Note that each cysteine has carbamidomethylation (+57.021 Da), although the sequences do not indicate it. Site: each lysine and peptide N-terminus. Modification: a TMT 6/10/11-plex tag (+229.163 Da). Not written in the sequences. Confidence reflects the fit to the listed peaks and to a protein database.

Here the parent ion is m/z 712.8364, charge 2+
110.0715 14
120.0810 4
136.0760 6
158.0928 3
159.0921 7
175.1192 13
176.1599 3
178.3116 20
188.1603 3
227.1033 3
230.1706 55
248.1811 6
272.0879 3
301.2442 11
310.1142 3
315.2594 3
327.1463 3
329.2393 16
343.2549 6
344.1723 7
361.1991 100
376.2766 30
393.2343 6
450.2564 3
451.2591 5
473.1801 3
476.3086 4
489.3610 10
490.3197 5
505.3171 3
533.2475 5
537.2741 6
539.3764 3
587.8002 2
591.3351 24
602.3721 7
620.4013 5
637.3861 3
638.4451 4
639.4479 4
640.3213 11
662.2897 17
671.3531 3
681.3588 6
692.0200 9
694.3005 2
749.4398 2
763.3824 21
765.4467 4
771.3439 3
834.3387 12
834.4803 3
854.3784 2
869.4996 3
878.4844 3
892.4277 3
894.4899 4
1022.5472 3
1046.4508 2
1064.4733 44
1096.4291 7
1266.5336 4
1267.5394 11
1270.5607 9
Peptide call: VFDGDEGDWR 99%
Modifications: only the fixed ones
Calculated monoisotopic mass: 1423.6571 Da
Precursor error: +0.8 ppm
Bond coverage: 7 of 9
Measured neutral mass: 1423.658 Da
Order taken from the database: G4-D5, G7-D8
Identified fragments:
110.0715 14 = n/a
120.0810 4 = Imm-F
136.0760 6 = n/a
158.0928 3 = y1-NH3
159.0921 7 = Imm-W
175.1192 13 = y1
176.1599 3 = n/a
178.3116 20 = n/a
188.1603 3 = n/a
227.1033 3 = n/a
230.1706 55 = intact tag
248.1811 6 = n/a
272.0879 3 = n/a
301.2442 11 = a1
310.1142 3 = n/a
315.2594 3 = n/a
327.1463 3 = n/a
329.2393 16 = b1
343.2549 6 = n/a
344.1723 7 = y2-NH3
361.1991 100 = y2
376.2766 30 = n/a
393.2343 6 = n/a
450.2564 3 = n/a
451.2591 5 = n/a
473.1801 3 = n/a
476.3086 4 = b2
489.3610 10 = n/a
490.3197 5 = n/a
505.3171 3 = n/a
533.2475 5 = y4
537.2741 6 = n/a
539.3764 3 = n/a
587.8002 2 = n/a
591.3351 24 = b3
602.3721 7 = n/a
620.4013 5 = n/a
637.3861 3 = n/a
638.4451 4 = n/a
639.4479 4 = n/a
640.3213 11 = n/a
662.2897 17 = y5
671.3531 3 = n/a
681.3588 6 = n/a
692.0200 9 = n/a
694.3005 2 = n/a
749.4398 2 = n/a
763.3824 21 = b5
765.4467 4 = n/a
771.3439 3 = n/a
834.3387 12 = y7
834.4803 3 = n/a
854.3784 2 = n/a
869.4996 3 = n/a
878.4844 3 = n/a
892.4277 3 = b6
894.4899 4 = n/a
1022.5472 3 = n/a
1046.4508 2 = n/a
1064.4733 44 = b8
1096.4291 7 = y9
1266.5336 4 = n/a
1267.5394 11 = n/a
1270.5607 9 = n/a

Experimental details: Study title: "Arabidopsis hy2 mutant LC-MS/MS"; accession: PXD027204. In terms of species, the sample is from Arabidopsis thaliana. Experimental condition: strain: Col-4; material: seedlings; genotype: wild type; medium: half-strength Murashige and Skoog, 1% sucrose, agar; fraction: 5. Enzyme: trypsin. Mass spectrometer Orbitrap Fusion Lumos, fragmentation HCD.